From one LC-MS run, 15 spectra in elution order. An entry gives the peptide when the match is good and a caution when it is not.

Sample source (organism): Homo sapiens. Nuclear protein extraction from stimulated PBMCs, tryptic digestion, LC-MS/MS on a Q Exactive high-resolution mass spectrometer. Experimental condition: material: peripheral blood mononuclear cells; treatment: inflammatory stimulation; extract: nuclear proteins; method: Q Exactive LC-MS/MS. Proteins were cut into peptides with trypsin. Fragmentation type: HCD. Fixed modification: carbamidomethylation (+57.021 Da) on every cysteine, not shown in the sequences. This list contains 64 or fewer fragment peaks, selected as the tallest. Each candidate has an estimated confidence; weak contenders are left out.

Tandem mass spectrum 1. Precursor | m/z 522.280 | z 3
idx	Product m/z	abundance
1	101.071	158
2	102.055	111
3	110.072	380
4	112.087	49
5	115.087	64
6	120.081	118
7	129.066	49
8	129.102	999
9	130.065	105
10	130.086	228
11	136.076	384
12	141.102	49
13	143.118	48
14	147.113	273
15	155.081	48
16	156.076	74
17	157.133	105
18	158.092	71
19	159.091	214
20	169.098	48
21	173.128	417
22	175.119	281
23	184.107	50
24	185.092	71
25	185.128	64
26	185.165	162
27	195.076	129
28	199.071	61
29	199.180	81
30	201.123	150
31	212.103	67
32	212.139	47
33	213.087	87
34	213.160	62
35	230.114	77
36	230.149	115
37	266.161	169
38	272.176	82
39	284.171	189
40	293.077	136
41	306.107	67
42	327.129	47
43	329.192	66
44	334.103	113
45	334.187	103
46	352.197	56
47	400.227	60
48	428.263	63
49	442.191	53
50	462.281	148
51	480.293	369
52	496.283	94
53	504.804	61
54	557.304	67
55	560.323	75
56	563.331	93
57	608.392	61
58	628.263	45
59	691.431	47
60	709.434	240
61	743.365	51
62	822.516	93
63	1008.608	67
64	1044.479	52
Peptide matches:
1. NPDTQWITKPVHK isolated at M+1 - 85%
Theoretical neutral mass: 1562.8205 Da
Explained intensity: 50%
Order not fixed by the main ion series: N1-P2, T4-Q5, P10-V11
Marked peaks: Q immonium (101.071); H immonium (110.072); y1-H2O (129.102); y1-NH3 (130.086); y1 (147.113); W immonium (159.091); a2 (184.107); b2-NH3 (195.076); b2 (212.103); y2-H2O (266.161); y2 (284.171); b3 (327.129); int. PVH (334.187); int. PDTQ (442.191); y4-H2O (462.281); y4 (480.293); y8(2+) (504.804); y9-NH3(2+) (560.323); y5 (608.392); y6 (709.434); y7 (822.516)

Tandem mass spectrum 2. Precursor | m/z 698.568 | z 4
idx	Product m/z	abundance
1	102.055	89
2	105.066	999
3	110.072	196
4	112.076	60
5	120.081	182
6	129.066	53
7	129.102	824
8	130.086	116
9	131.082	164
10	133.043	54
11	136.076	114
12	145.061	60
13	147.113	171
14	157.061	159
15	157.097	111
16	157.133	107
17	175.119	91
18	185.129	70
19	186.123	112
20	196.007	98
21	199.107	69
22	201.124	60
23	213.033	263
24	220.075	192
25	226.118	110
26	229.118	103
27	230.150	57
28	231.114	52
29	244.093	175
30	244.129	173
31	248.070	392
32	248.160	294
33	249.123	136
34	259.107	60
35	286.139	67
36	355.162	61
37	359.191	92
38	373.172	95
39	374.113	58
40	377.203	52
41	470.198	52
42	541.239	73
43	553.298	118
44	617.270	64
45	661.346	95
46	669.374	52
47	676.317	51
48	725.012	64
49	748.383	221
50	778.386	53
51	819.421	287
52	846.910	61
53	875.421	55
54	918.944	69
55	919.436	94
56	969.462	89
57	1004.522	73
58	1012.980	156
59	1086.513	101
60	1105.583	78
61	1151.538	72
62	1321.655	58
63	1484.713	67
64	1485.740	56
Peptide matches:
1. SCSGVEFSTSGHAYTDTGKASGNLETK - 99%
Theoretical neutral mass: 2790.2403 Da
Explained intensity: 62%
Order not fixed by the main ion series: S1-C2, S3-E6, T15-D16, T17-K19, G22-L24
Marked peaks: E immonium (102.055); H immonium (110.072); F immonium (120.081); y1-H2O (129.102); y1-NH3 (130.086); C(cam) immonium (133.043); Y immonium (136.076); int. SG (145.061); y1 (147.113); int. GV (157.097); int. GK (186.123); int. VE-CO (201.124); a2 (220.075); int. SGV-H2O (226.118); int. VE (229.118); y2-H2O (230.150); int. SGV (244.129); b2 (248.070); y2 (248.160); int. GVE (286.139); y3-H2O (359.191); int. SGVE (373.172); b4-H2O (374.113); y3 (377.203); y11(2+) (553.298); y6 (661.346); y7 (748.383); y15(2+) (778.386); y8 (819.421); y16(2+) (846.910); y17(2+) (875.421); y18(2+) (918.944); y19(2+) (969.462); y20(2+) (1012.980); y21(2+) (1086.513); y11 (1105.583); y13 (1321.655); y14 (1484.713)

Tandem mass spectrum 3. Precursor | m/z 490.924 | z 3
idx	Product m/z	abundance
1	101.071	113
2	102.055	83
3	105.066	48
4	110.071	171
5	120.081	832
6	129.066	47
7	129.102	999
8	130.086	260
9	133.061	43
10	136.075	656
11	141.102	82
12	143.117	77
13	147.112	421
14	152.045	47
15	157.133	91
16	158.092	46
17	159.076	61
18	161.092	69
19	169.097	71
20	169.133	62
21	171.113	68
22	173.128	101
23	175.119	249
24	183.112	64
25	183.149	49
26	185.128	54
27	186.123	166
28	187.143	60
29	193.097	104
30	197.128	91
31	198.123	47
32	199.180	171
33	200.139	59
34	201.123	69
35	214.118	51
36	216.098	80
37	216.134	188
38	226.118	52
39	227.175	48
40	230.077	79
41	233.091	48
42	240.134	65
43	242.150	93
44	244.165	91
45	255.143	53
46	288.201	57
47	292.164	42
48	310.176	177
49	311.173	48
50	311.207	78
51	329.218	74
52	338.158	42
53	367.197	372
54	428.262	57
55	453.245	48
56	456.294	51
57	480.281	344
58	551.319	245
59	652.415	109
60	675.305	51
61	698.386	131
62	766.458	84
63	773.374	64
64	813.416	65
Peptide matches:
1. SKLSQNN[Deamidated]FALGYK - 80%
2. SKLSQN[Deamidated]NFALGYK - 10%
3. SKLSQ[Deamidated]NNFALGYK - 10%
Marked peaks for the first candidate: Q immonium (101.071); F immonium (120.081); y1-H2O (129.102); y1-NH3 (130.086); Y immonium (136.075); int. LG-CO (143.117); y1 (147.112); int. AL-CO (157.133); int. LG (171.113); int. LS-CO (173.128); int. LS-H2O (183.112); int. AL (185.128); b2-H2O (198.123); int. LS (201.123); int. SQ (216.098); b2 (216.134); int. NN[Deamidated] (230.077); int. ALG (242.150); y2-H2O (292.164); y2 (310.176); b3-H2O (311.207); b3 (329.218); y3 (367.197); y4 (480.281); y5 (551.319); y6 (698.386); b7 (773.374); y7 (813.416)

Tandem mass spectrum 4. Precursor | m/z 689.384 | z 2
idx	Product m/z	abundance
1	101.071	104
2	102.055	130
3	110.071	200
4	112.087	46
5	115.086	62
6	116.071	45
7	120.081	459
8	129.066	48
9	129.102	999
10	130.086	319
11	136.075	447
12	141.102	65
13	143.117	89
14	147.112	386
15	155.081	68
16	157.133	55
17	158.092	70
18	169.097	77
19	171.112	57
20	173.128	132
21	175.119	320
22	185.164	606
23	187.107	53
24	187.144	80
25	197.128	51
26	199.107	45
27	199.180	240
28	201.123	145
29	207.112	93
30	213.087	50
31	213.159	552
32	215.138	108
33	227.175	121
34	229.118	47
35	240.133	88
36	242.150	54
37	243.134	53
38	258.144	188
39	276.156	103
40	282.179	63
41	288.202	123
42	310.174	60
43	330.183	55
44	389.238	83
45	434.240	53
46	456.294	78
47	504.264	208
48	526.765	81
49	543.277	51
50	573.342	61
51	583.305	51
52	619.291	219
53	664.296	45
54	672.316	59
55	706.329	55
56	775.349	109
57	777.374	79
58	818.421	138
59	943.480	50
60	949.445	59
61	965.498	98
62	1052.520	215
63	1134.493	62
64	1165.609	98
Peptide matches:
1. VLISFKAN[Deamidated]DIEK - 99%
Theoretical neutral mass: 1376.7551 Da
Explained intensity: 65%
Order not fixed by the main ion series: V1-L2, K6-A7
Marked peaks: E immonium (102.055); F immonium (120.081); y1-H2O (129.102); y1-NH3 (130.086); y1 (147.112); int. IS-CO (173.128); a2 (185.164); int. LI-CO (199.180); int. IS (201.123); b2 (213.159); int. IE-CO (215.138); int. LI (227.175); int. DI (229.118); int. IE (243.134); y2-H2O (258.144); y2 (276.156); y3 (389.238); int. SFKA (434.240); y4 (504.264); y9(2+) (526.765); y10(2+) (583.305); y5 (619.291); y6-H2O (672.316); y7 (818.421); y8 (965.498); y9 (1052.520); y10 (1165.609)

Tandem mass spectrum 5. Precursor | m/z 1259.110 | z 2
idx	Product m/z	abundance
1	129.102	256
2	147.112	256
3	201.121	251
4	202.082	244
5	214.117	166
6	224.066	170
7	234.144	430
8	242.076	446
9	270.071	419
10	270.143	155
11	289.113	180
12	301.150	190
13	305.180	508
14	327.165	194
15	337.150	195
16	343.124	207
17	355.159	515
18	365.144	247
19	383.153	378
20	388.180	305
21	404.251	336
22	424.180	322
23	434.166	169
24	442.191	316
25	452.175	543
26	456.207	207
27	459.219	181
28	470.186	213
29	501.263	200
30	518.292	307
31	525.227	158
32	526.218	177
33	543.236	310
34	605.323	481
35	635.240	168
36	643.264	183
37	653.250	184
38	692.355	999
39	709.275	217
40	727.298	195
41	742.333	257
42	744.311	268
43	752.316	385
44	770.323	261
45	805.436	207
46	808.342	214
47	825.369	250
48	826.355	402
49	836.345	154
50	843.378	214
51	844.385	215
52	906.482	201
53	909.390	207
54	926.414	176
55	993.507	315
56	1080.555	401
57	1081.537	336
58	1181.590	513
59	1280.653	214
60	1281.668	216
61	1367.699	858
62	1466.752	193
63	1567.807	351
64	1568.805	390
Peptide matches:
1. [Carbamyl]-M[Oxidation]SGDLSSNVTVSVTSSTISSNVASK - 99%
Theoretical neutral mass: 2516.1912 Da
Explained intensity: 43%
Order not fixed by the main ion series: M1-V9
Marked peaks: y1-H2O (129.102); y1 (147.112); y2 (234.144); int. SSN (289.113); int. SNV (301.150); y3 (305.180); int. SSNV (388.180); y4 (404.251); y5-NH3 (501.263); y5 (518.292); y6 (605.323); y7 (692.355); y8 (805.436); y9 (906.482); y10 (993.507); y11 (1080.555); y12 (1181.590); y13 (1280.653); y14 (1367.699); y15 (1466.752); y16 (1567.807); y16 iso1 (1568.805)

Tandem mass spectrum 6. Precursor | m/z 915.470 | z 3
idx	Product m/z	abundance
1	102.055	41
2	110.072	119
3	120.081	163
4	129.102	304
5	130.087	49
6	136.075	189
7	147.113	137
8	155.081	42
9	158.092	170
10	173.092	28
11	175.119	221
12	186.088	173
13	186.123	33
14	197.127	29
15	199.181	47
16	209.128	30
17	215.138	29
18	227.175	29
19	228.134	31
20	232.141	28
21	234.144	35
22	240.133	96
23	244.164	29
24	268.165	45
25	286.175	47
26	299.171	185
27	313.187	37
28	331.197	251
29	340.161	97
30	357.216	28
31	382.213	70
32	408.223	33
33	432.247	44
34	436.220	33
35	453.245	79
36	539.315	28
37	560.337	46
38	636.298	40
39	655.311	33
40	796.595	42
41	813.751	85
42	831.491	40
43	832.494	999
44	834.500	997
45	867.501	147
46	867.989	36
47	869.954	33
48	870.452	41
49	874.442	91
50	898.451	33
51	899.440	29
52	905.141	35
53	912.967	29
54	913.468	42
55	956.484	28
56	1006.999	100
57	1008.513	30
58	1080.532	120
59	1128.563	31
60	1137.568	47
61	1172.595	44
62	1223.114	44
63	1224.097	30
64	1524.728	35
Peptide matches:
1. NALTALFTSSGRPPSQPNTQDKTPSK isolated at M+1 - 90%
Theoretical neutral mass: 2742.3937 Da
Explained intensity: 37%
Order not fixed by the main ion series: N1-A2, A5-L6, S10-D21
Marked peaks: F immonium (120.081); y1-H2O (129.102); y1-NH3 (130.087); y1 (147.113); a2 (158.092); b2 (186.088); y2 (234.144); int. ALT-H2O (268.165); int. ALT (286.175); b3 (299.171); y3-H2O (313.187); y3 (331.197); int. QPN (340.161); b4-H2O (382.213); y4 (432.247); b5-H2O (453.245); y5 (560.337); y17(2+) (912.967); y17(2+) iso1 (913.468); y18(2+) (956.484); y19(2+) (1006.999); y20(2+) (1080.532); y21-NH3(2+) (1128.563); y22(2+) (1172.595); y23(2+) (1223.114)

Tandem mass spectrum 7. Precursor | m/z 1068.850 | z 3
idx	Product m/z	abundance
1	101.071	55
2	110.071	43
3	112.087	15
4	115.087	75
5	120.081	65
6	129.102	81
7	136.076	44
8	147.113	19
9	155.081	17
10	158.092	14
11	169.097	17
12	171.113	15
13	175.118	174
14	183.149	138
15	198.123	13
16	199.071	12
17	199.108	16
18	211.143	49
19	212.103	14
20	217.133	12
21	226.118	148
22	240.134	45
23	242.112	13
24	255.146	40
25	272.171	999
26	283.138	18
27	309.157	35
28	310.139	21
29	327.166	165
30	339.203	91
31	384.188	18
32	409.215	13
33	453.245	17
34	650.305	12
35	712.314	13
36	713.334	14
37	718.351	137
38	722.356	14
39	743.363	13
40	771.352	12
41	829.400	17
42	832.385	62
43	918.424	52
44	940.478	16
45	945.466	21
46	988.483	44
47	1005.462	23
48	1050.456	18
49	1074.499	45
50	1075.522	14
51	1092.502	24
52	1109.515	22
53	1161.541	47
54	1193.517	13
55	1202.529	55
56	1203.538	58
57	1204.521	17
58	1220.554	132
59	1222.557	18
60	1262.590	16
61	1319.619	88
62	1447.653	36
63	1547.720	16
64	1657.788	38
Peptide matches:
1. GSLSTTSHFSSQPQTPIQGTSELNPFSDPR isolated at M+1 - 90%
Theoretical neutral mass: 3202.5167 Da
Explained intensity: 80%
Order not fixed by the main ion series: G1-H8, P13-T15, P16-I17, S21-E22, P25-D28
Marked peaks: Q immonium (101.071); H immonium (110.071); R-NH3 immonium (112.087); F immonium (120.081); y1-NH3 (158.092); int. TP-CO (171.113); y1 (175.118); int. PI-CO (183.149); int. QP-CO (198.123); int. TP (199.108); int. PI (211.143); int. NP (212.103); int. QP (226.118); b3-H2O (240.134); y2-NH3 (255.146); y2 (272.171); b4-H2O (327.166); b13-H2O(2+) (650.305); y6 (718.351); a8 (743.363); b8 (771.352); y15(2+) (829.400); y7 (832.385); b9 (918.424); y8 (945.466); b10 (1005.462); b11-H2O (1074.499); b11 (1092.502); y10 (1161.541); b12-H2O (1202.529); b12-NH3 (1203.538); b12 (1220.554); y11 (1262.590); y12 (1319.619); y13 (1447.653); y15 (1657.788)

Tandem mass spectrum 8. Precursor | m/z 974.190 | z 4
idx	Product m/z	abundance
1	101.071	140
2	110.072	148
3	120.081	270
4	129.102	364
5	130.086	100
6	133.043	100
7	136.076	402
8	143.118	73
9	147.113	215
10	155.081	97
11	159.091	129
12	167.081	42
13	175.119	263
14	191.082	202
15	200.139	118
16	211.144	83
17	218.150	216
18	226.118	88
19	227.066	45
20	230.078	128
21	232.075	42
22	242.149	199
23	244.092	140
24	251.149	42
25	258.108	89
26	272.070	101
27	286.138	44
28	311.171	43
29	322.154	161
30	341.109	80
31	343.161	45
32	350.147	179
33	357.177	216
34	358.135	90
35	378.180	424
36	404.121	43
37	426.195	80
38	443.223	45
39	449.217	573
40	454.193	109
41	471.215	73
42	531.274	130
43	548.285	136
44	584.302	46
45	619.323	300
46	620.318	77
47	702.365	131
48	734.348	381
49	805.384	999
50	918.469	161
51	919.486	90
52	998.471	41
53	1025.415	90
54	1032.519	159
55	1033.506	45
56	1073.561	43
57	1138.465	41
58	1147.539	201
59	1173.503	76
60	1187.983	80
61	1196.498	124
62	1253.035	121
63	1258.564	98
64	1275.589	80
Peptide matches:
1. [Carbamyl]-YWCNDGKTPGAVNACHLSCSALLQDNIADAVACAK - 85%
Theoretical neutral mass: 3892.7389 Da
Explained intensity: 70%
Order not fixed by the main ion series: Y1-L23
Marked peaks: Q immonium (101.071); H immonium (110.072); y1-H2O (129.102); y1-NH3 (130.086); C(cam) immonium (133.043); Y immonium (136.076); y1 (147.113); int. PG (155.081); W immonium (159.091); y2-H2O (200.139); y2 (218.150); int. PGA (226.118); int. ND (230.078); int. AC (232.075); int. LQ (242.149); int. QD (244.092); int. HL (251.149); int. ADA (258.108); int. DAV (286.138); int. DNI (343.161); int. LQD (357.177); int. QDN (358.135); y3 (378.180); y4 (449.217); y5 (548.285); y6 (619.323); y7 (734.348); y8 (805.384); y9 (918.469); y10 (1032.519); y11 (1147.539); b21-H2O(2+) (1187.983); y12-NH3 (1258.564); y12 (1275.589)

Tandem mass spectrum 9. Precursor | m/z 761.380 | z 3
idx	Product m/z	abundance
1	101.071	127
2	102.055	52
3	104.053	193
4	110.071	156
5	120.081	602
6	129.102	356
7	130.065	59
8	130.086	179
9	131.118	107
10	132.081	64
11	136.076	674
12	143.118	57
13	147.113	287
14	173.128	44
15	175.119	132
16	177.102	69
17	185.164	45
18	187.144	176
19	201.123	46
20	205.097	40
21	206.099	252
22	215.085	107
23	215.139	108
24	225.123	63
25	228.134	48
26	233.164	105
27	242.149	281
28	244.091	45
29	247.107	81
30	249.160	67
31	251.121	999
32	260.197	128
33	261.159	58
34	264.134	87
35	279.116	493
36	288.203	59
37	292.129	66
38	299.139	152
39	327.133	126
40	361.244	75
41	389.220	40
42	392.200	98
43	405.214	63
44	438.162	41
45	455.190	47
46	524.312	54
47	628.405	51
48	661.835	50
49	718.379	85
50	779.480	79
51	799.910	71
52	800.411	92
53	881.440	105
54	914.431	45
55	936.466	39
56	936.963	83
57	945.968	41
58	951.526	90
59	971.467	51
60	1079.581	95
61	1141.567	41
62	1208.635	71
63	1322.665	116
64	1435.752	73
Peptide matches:
1. MFLQ[Deamidated]YYLNEQGDRVYTLK - 70%
2. MFLQYYLNEQGDRVYTLK isolated at M+1 - 30%
Marked peaks for the first candidate: Q immonium (101.071); E immonium (102.055); M immonium (104.053); F immonium (120.081); y1-H2O (129.102); y1-NH3 (130.086); Y immonium (136.076); y1 (147.113); int. TL-CO (187.144); int. TL (215.139); int. LN (228.134); int. FL-CO (233.164); int. NE (244.091); a2 (251.121); y2 (260.197); int. FL (261.159); b2 (279.116); int. YY-CO (299.139); int. YY (327.133); y3 (361.244); b3 (392.200); y4 (524.312); y11(2+) (661.835); y12(2+) (718.379); y6 (779.480); y13(2+) (799.910); y13(2+) iso1 (800.411); y14(2+) (881.440); y15-H2O(2+) (936.963); y15(2+) (945.968); y8 (951.526); y9 (1079.581); p(2+) (1141.567); y10 (1208.635); y11 (1322.665); y12 (1435.752)

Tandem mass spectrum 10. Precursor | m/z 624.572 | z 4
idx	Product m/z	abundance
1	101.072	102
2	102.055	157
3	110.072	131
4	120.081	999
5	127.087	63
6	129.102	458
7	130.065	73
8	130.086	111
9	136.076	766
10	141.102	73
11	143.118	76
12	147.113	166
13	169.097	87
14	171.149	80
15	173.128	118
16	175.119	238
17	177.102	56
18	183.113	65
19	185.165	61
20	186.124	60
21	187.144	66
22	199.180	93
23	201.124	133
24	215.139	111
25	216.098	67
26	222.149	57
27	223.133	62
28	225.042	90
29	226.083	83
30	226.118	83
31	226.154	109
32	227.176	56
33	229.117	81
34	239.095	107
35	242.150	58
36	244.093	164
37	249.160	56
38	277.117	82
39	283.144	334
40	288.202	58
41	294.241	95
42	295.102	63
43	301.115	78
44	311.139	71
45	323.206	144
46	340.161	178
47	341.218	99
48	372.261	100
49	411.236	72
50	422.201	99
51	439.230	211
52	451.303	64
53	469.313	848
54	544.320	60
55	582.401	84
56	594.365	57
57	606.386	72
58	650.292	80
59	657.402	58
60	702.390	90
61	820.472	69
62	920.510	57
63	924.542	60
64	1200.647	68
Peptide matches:
1. YFPAGNVVNEGFFEENVLPPKK - 90%
Theoretical neutral mass: 2494.2533 Da
Explained intensity: 65%
Order not fixed by the main ion series: Y1-F2, P3-N6, V7-E14, E15-V17, P20-K21
Marked peaks: E immonium (102.055); F immonium (120.081); y1-H2O (129.102); y1-NH3 (130.086); Y immonium (136.076); int. PA-CO (141.102); y1 (147.113); int. PA (169.097); int. NE-CO (216.098); int. NE-H2O (226.083); int. PAG (226.118); int. PK (226.154); int. NE (244.093); int. FE (277.117); a2 (283.144); int. NEG (301.115); b2 (311.139); int. PPK (323.206); int. PAGN (340.161); y3 (372.261); int. PAGNV (439.230); y4-H2O (451.303); y4 (469.313); y5 (582.401); b6 (650.292); y8 (924.542)

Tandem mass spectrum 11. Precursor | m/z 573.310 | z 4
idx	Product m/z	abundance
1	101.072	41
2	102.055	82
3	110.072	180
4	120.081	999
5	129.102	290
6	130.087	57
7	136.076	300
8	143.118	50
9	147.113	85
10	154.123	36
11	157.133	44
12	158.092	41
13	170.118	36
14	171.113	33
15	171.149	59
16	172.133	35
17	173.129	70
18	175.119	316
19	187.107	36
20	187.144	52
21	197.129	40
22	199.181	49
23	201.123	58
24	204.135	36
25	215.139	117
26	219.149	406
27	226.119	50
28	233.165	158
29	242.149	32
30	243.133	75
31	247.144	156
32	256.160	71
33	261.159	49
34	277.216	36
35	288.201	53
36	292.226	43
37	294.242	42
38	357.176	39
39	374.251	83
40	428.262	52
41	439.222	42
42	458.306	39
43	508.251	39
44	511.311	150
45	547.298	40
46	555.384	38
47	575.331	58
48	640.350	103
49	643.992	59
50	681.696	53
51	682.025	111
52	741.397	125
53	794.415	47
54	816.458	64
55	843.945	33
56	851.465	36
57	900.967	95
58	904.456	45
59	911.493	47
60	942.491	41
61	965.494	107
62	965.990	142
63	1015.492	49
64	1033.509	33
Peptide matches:
1. VFLENVIWYAVTNTEHAKR - 90%
Theoretical neutral mass: 2289.1906 Da
Explained intensity: 64%
Order not fixed by the main ion series: V1-F2, E4-N13, A17-K18
Marked peaks: E immonium (102.055); H immonium (110.072); F immonium (120.081); Y immonium (136.076); int. AV-CO (143.118); y1-NH3 (158.092); int. AV (171.113); int. VT-CO (173.129); y1 (175.119); int. VT (201.123); int. LE-CO (215.139); a2 (219.149); int. FL-CO (233.165); int. LE (243.133); b2 (247.144); y4(2+) (256.160); int. FL (261.159); int. LEN (357.176); y3 (374.251); y4 (511.311); y5 (640.350); y17(3+) (682.025); y6 (741.397); y16(2+) (965.990)

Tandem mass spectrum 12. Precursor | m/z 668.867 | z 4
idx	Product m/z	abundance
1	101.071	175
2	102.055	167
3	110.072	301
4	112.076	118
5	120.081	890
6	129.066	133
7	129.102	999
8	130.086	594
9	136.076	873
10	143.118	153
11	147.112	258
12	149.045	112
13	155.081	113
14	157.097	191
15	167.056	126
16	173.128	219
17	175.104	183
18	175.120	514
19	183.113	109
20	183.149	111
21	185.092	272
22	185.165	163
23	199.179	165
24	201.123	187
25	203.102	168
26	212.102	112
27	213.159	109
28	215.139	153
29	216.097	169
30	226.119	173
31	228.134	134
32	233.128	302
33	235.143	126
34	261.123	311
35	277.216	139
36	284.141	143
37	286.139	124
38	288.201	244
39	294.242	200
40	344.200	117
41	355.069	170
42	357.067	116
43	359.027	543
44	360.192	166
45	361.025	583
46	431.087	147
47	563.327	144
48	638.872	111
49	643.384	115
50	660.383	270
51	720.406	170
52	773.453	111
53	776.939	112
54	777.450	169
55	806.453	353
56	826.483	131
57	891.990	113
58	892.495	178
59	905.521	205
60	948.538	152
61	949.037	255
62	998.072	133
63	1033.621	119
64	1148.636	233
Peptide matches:
1. TTTNPYVLMVLYKDKVYNIQIR - 99%
Theoretical neutral mass: 2671.4407 Da
Explained intensity: 36%
Order not fixed by the main ion series: T3-Y6, N18-Q20
Marked peaks: Q immonium (101.071); Y immonium (136.076); a2 (175.104); y1 (175.120); b2-H2O (185.092); b2 (203.102); b3-H2O (286.139); y2 (288.201); int. VLM (344.200); int. PYV (360.192); y10(2+) (638.872); y5 (643.384); y11(2+) (720.406); y12(2+) (776.939); y6 (806.453); y13(2+) (826.483); y14(2+) (891.990); y14(2+) iso1 (892.495); y7 (905.521); y15(2+) (948.538); y15(2+) iso1 (949.037); y16(2+) (998.072); y8 (1033.621); y9 (1148.636)

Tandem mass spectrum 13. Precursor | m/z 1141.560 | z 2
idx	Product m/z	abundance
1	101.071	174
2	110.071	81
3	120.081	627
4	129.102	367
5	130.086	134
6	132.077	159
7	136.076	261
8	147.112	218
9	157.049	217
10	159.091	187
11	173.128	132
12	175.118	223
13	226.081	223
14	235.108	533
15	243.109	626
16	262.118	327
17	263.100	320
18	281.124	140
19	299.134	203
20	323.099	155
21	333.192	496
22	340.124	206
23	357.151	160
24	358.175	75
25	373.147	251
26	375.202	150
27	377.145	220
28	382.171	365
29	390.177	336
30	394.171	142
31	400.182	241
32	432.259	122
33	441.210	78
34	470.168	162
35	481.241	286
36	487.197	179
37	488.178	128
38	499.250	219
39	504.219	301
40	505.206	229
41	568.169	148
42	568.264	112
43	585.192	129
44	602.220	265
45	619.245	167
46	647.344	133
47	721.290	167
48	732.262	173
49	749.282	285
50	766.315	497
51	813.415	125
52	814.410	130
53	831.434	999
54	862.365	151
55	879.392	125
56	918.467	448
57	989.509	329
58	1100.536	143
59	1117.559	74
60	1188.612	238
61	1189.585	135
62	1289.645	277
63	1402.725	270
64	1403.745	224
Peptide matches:
1. DFNQNFILTAQASPSNTVWK isolated at M+1 - 90%
Theoretical neutral mass: 2280.1175 Da
Explained intensity: 71%
Order not fixed by the main ion series: D1-F2, T9-A10, P14-S15, N16-T17
Marked peaks: Q immonium (101.071); F immonium (120.081); y1-H2O (129.102); y1-NH3 (130.086); y1 (147.112); W immonium (159.091); a2 (235.108); int. NQ (243.109); int. FN (262.118); b2 (263.100); int. PSN-H2O (281.124); int. PSN (299.134); y2 (333.192); int. NQN (357.151); int. NFI (375.202); b3 (377.145); int. FNQ (390.177); int. PSNT (400.182); y3 (432.259); b4-H2O (487.197); b4-NH3 (488.178); int. PSNTV (499.250); int. FNQN (504.219); b4 (505.206); b5-NH3 (602.220); b5 (619.245); y5 (647.344); b6-NH3 (749.282); b6 (766.315); y7-NH3 (814.410); y7 (831.434); b7-NH3 (862.365); b7 (879.392); y8 (918.467); y9 (989.509); y10-NH3 (1100.536); y10 (1117.559); y12 (1289.645); y13 (1402.725)

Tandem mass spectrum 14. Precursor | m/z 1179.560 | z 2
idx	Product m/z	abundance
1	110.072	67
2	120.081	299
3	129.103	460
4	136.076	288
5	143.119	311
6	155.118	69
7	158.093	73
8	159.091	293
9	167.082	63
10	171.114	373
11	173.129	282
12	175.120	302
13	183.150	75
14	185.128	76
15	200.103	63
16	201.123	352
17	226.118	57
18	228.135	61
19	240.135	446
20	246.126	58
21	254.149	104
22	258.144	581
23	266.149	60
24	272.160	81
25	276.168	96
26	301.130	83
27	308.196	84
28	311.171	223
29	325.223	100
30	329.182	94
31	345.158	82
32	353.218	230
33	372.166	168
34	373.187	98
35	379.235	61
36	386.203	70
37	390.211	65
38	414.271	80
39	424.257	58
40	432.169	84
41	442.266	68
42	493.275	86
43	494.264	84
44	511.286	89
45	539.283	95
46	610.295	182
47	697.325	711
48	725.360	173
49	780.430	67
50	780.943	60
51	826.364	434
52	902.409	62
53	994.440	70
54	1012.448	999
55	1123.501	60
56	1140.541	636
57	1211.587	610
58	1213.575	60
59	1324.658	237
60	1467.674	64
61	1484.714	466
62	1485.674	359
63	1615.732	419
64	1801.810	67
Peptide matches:
1. GISLANWMCLAKWESGYNTR isolated at M+1 - 55%
2. GISLAN[Deamidated]WMCLAKWESGYNTR - 35%
Marked peaks for the first candidate: Y immonium (136.076); a2 (143.119); y1-NH3 (158.093); W immonium (159.091); b2 (171.114); int. IS-CO (173.129); y1 (175.120); int. LA (185.128); int. IS (201.123); b3-H2O (240.135); int. SLA-H2O (254.149); b3 (258.144); int. SLA (272.160); y2 (276.168); int. NW (301.130); int. CLA (345.158); b4-H2O (353.218); int. ANW (372.166); y3-NH3 (373.187); int. SLAN (386.203); y3 (390.211); a5 (414.271); b5-H2O (424.257); int. NWM (432.169); b5 (442.266); b6-NH3 (539.283); y5 (610.295); y6 (697.325); b7-NH3 (725.360); y7 (826.364); y8-H2O (994.440); y8 (1012.448); y9-NH3 (1123.501); y9 (1140.541); y10 (1211.587); y11 (1324.658); y12-NH3 (1467.674); y12 (1484.714); y13 (1615.732); y14 (1801.810)

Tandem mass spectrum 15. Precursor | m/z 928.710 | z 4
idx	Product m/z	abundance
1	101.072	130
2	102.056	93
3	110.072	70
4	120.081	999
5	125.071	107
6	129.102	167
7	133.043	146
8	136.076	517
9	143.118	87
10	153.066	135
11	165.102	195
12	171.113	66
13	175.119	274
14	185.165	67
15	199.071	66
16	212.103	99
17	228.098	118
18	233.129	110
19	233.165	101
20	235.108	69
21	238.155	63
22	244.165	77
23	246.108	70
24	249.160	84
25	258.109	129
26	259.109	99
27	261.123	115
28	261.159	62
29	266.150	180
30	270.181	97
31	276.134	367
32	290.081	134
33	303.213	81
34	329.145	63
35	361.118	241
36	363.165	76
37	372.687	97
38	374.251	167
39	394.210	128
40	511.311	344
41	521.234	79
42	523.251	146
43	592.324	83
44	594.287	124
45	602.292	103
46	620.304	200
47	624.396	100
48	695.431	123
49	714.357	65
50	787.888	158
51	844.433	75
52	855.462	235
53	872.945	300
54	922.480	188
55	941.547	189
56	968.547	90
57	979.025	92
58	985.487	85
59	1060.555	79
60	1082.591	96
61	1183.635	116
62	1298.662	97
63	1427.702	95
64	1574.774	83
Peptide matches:
1. [Acetyl]-FQSSAVMALQEASEAYLVGLFEDTNLCAIHAKR - 99%
Theoretical neutral mass: 3710.8073 Da
Explained intensity: 62%
Order not fixed by the main ion series: F1-A15
Marked peaks: Q immonium (101.072); E immonium (102.056); H immonium (110.072); F immonium (120.081); C(cam) immonium (133.043); Y immonium (136.076); int. AV-CO (143.118); int. AV (171.113); y1 (175.119); int. SSA-H2O (228.098); int. LF-CO (233.165); int. AY (235.108); int. SSA (246.108); int. QE (258.109); int. LF (261.159); int. LVG (270.181); y2 (303.213); int. QEA (329.145); y3 (374.251); y4 (511.311); y10(2+) (592.324); y5 (624.396); y6 (695.431); y12(2+) (714.357); y13(2+) (787.888); y14(2+) (844.433); y7 (855.462); y15(2+) (872.945); y16(2+) (922.480); y8 (968.547); y17(2+) (979.025); y18(2+) (1060.555); y9 (1082.591); y10 (1183.635); y11 (1298.662); y12 (1427.702); y13 (1574.774)